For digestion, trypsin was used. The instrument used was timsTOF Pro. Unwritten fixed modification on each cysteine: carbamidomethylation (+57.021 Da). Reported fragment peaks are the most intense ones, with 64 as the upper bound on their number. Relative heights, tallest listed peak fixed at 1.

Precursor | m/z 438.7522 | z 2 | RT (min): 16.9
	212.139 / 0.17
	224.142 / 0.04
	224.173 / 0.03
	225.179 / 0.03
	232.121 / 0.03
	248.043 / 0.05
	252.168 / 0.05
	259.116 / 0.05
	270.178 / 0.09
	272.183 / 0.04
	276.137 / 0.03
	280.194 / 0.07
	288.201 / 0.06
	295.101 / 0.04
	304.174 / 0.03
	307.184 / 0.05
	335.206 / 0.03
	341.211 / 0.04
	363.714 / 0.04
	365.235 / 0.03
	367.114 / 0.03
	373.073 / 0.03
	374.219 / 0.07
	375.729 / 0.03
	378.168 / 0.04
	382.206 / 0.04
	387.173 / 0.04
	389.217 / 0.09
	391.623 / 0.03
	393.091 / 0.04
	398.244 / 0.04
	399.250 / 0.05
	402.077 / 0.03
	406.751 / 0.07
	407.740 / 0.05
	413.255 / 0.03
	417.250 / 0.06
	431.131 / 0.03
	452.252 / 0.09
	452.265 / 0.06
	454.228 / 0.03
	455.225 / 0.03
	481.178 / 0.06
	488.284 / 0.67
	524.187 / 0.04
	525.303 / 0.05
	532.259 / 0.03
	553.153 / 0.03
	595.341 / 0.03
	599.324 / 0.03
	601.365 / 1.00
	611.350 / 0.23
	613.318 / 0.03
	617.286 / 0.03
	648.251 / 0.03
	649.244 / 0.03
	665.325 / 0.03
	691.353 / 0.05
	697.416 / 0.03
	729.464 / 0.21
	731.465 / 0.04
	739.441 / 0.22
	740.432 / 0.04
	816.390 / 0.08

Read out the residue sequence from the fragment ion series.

A neutral mass of 875.490 Da follows from the precursor at m/z 438.7522 with charge 2+.

y-ion ladder, read starting at the C-terminus, from H2O plus a proton (19.018):
y2 288.201: +269.183 = a gap consistent with L/I + R
y3 417.250: +129.049 = E
y4 488.284: +71.034 = A
y5 601.365: +113.081 = L/I
y6 729.464: +128.099 = K
From the last y ion to the intact peptide (MH+): 147.03 = M(+15.99)

Reading from the N-terminal end, the b series starts at a proton (1.007):
b2 276.137: +275.130 = a gap consistent with F + Q, or K + M(+15.99)
b3 389.217: +113.080 = L/I

Partial sequence: M(ox)KLAE(269.183 Da). Read L as L or I.

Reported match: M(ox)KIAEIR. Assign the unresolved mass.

269.183 Da is IR, whose residues add up to 269.185.
The whole peptide comes to 875.490 Da, against 875.490 measured.

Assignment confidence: very high
Assigned peaks: y2 = 288.201 | y3 = 417.250 | y4 = 488.284 | y5 = 601.365 | y6 = 729.464 | y6++ = 365.235 | b2 = 276.137 | b3 = 389.217 | b2-CH4SO = 212.139 | b2-NH3 = 259.116 | b5-CH4SO = 525.303 | parent-CH4SO++ = 406.751